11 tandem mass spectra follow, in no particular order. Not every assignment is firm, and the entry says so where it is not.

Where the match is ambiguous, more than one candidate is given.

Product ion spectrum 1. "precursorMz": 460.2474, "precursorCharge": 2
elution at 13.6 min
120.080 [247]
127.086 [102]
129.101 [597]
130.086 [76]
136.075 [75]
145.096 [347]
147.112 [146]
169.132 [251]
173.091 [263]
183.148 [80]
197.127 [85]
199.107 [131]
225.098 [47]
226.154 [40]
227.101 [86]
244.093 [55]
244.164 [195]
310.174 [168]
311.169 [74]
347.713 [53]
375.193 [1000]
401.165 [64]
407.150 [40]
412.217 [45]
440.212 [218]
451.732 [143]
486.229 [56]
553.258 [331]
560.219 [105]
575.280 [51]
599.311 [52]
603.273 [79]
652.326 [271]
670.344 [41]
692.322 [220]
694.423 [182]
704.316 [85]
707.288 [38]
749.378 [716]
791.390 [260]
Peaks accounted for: 147.11 -> y1+; 244.16 -> y2+; 692.32 -> y5+; 791.39 -> y6+; 129.10 -> y1-H2O+; 130.09 -> y1-NH3+; 226.15 -> y2-H2O+; 451.73 -> prec-NH3++; 120.08 -> imm(F)
Top candidate: KVED[+57.0215]FPK, very low, 35%; or KVE[+57.0215]DFPK, very low, 35%
The doubt is over which residue is modified.

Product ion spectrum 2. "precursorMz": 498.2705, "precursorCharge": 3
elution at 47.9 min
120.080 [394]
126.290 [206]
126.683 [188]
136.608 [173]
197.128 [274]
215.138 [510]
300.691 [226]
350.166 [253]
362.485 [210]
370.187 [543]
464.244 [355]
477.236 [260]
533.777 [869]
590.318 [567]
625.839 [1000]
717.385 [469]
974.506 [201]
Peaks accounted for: 464.24 -> y4+; 717.39 -> y7+; 477.24 -> y9++; 533.78 -> y10++; 590.32 -> y11++; 625.84 -> y12++; 215.14 -> a2+; 350.17 -> internal LVD[+21.9819]
Top candidate: EIALLVDPGVTSTR with a sodium ion in place of a proton (+21.982 Da) (unlocalised), low, 40%

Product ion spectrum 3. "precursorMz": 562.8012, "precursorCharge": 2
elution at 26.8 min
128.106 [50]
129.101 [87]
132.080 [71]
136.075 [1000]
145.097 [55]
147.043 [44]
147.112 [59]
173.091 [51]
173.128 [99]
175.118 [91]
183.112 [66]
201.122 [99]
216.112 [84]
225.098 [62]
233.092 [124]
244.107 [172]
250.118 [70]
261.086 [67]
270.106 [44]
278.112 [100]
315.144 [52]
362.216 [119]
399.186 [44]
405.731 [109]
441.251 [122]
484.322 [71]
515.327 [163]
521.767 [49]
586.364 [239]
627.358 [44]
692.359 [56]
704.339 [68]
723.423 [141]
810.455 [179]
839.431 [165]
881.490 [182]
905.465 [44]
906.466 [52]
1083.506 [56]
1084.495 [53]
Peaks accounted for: 175.12 -> y1+; 515.33 -> y5+; 586.36 -> y6+; 723.42 -> y7+; 362.22 -> y7++; 810.46 -> y8+; 405.73 -> y8++; 881.49 -> y9+; 441.25 -> y9++; 244.11 -> b2+; 315.14 -> b3+; 216.11 -> a2+
Top candidate: GWASHAGIAVR, high, 99%
Protein's organism: Caenorhabditis elegans | Order not fixed by the main ion series: G1-W2, G7-V10

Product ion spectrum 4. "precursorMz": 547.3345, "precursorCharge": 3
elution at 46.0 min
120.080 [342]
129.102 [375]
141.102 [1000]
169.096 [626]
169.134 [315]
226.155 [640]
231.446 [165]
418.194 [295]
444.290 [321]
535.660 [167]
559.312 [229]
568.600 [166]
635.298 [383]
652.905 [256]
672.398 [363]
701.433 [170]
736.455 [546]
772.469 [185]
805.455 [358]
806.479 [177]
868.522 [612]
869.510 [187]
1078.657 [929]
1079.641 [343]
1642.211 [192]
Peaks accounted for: 444.29 -> y4+; 559.31 -> y5+; 672.40 -> y6+; 868.52 -> y8+; 1078.66 -> y10+; 736.46 -> y14++; 169.10 -> b2+; 772.47 -> b8+; 141.10 -> a2+; 226.16 -> internal PK
Top candidate: APPAPKPIPVIN[+0.9840]GVLR, fairly high, 90%
Protein's organism: Caenorhabditis elegans | Order not fixed by the main ion series: A1-P2, P3-K6, P7-I8, P9-V10, G13-R16

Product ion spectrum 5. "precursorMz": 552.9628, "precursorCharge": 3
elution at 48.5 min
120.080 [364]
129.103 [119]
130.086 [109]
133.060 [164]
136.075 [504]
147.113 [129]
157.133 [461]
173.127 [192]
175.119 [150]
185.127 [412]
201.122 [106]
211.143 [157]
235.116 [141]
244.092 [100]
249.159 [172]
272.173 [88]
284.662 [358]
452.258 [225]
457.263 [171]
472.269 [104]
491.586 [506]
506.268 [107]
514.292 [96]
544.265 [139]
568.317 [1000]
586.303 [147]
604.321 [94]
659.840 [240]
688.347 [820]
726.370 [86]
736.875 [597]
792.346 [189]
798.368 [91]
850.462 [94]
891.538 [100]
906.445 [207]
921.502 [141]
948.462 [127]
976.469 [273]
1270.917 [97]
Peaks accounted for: 175.12 -> y1+; 272.17 -> y2+; 568.32 -> y5+; 284.66 -> y5++; 891.54 -> y8+; 586.30 -> y10++; 659.84 -> y11++; 688.35 -> y12++; 736.88 -> y13++; 491.59 -> y13+++; 185.13 -> b2+; 976.47 -> b9+; 157.13 -> a2+; 211.14 -> internal PL; 120.08 -> imm(F)
Top candidate: IAPGFEEPLIPQAPR, carrying a sodium ion in place of a proton (+21.982 Da) at an undetermined site, fairly high, 90%

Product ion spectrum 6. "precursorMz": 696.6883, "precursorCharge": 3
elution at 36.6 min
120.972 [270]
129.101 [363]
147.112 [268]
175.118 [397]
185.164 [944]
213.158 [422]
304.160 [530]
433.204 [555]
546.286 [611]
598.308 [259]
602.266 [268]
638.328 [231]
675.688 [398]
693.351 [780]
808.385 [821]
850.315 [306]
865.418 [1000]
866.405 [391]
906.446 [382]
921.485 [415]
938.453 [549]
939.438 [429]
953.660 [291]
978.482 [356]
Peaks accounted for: 175.12 -> y1+; 304.16 -> y2+; 433.20 -> y3+; 546.29 -> y4+; 693.35 -> y5+; 808.39 -> y6+; 938.45 -> y14++; 213.16 -> b2+; 906.45 -> y14-CH4SO++; 185.16 -> a2+
Top candidate: IVM[+15.9949]HIKED[+57.0215]QIDFLEER, very low, 20%; or IVM[+15.9949]HIKE[+57.0215]DQIDFLEER, very low, 20%; or IVM[+15.9949]H[+57.0215]IKEDQIDFLEER, very low, 15%; or IVM[+15.9949]HIKEDQID[+57.0215]FLEER, very low, 5%
The doubt is over which residue is modified.

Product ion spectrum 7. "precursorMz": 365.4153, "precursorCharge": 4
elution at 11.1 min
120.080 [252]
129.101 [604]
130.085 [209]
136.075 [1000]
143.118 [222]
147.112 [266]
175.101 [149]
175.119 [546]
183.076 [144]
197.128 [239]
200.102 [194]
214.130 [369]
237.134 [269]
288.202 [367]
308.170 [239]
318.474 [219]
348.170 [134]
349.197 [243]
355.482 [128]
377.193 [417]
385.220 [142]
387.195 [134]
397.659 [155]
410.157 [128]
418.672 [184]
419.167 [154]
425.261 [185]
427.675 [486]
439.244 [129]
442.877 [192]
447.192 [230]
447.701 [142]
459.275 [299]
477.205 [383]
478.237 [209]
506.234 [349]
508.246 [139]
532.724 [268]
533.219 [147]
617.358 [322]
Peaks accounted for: 175.12 -> y1+; 427.68 -> y6++; 477.21 -> y7++; 214.13 -> b2+; 377.19 -> b3+; 506.23 -> b4+; 418.67 -> y6-H2O++; 419.17 -> y6-NH3++; 532.72 -> y8-H2O++; 533.22 -> y8-NH3++; 349.20 -> a3+; 478.24 -> a4+; 136.08 -> imm(Y)
Top candidate: RGYEVEQQQQR with a calcium ion in place of two protons (+37.947 Da); the site is not settled, fairly high, 90%
Protein's organism: Caenorhabditis elegans

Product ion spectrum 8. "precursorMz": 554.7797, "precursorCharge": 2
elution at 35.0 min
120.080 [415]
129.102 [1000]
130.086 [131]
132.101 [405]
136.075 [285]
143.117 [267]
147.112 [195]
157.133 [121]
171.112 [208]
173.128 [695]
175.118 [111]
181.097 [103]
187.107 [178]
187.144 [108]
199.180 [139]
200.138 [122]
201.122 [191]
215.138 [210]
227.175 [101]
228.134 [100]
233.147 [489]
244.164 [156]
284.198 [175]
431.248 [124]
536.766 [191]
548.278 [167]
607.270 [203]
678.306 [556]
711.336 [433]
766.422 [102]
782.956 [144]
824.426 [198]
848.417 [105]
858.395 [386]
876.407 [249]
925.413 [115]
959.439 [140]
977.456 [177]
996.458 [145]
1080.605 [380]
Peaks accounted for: 132.10 -> y1+; 233.15 -> y2+; 431.25 -> y4+; 607.27 -> b5+; 678.31 -> b6+; 876.41 -> b8+; 977.46 -> b9+; 215.14 -> y2-H2O+; 858.40 -> b8-H2O+; 959.44 -> b9-H2O+; 120.08 -> imm(F)
Top candidate: KTDFDAPTTL, medium, 80%

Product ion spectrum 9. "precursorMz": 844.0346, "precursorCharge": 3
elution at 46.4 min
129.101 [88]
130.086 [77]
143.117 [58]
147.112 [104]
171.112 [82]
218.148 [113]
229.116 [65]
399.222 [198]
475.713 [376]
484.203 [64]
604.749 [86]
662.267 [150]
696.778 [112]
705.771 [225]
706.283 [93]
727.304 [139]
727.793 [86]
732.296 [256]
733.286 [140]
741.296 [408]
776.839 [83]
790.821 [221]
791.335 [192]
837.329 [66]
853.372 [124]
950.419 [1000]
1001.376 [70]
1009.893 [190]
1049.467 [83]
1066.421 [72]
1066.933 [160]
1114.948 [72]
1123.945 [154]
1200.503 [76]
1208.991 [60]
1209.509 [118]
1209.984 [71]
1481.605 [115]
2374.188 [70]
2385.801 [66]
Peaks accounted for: 147.11 -> y1+; 218.15 -> y2+; 853.37 -> y8+; 950.42 -> y9+; 475.71 -> y9++; 1009.89 -> y19++; 1066.42 -> y20++; 1123.95 -> y21++; 1208.99 -> y23++; 171.11 -> b2+; 399.22 -> b4+; 837.33 -> b8+; 1481.61 -> b14+; 129.10 -> y1-H2O+; 130.09 -> y1-NH3+; 1001.38 -> y19-NH3++; 1114.95 -> y21-H2O++; 1200.50 -> y23-NH3++; 143.12 -> a2+; 229.12 -> internal LD
Top candidate: LGLDIGDDEIEDSAVPSSC[+57.0215]TAEAK with a calcium ion in place of two protons (+37.947 Da); the site is not settled, low, 40%

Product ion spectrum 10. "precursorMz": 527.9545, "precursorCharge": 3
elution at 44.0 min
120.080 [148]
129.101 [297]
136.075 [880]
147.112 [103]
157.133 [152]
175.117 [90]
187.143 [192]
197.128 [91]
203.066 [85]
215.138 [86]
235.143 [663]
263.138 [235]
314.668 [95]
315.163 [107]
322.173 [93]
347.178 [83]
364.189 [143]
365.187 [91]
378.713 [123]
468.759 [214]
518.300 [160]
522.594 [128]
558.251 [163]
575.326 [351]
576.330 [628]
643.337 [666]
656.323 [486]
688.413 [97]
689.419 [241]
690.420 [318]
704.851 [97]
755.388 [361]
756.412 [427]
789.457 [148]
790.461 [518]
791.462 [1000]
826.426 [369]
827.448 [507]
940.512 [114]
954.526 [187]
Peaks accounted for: 147.11 -> y1+; 643.34 -> y6+; 322.17 -> y6++; 378.71 -> y7++; 203.07 -> b2+; 656.32 -> b6+; 755.39 -> b7+; 826.43 -> b8+; 129.10 -> y1-H2O+; 315.16 -> y3-H2O+
Top candidate: DSDKPIVAILT[-18.0106]NEGK, low, 55%; or DSDKPIVAILTNE[-18.0106]GK, very low, 35%
The doubt is over which residue is modified.
Protein's organism: Caenorhabditis elegans

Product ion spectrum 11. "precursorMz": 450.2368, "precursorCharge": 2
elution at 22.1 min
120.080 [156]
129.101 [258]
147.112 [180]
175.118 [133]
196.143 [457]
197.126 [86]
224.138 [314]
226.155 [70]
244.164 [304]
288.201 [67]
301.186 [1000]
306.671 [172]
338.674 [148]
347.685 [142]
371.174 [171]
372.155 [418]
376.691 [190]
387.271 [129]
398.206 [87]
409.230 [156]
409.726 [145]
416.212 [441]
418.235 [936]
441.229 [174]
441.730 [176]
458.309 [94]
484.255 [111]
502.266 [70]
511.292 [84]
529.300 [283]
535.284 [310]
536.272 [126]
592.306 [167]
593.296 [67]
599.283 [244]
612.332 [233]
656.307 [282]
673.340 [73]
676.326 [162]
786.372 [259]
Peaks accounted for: none
Top candidate: no confident match

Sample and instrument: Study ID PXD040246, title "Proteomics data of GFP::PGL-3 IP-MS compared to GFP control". The sample was taken from Caenorhabditis elegans. Sample conditions: material: embryos; treatment: heat stress (26 °C); extract: GFP-Trap immunoprecipitation. Enzyme used for proteolysis: trypsin. Instrument and fragmentation method: Orbitrap Exploris 480, HCD.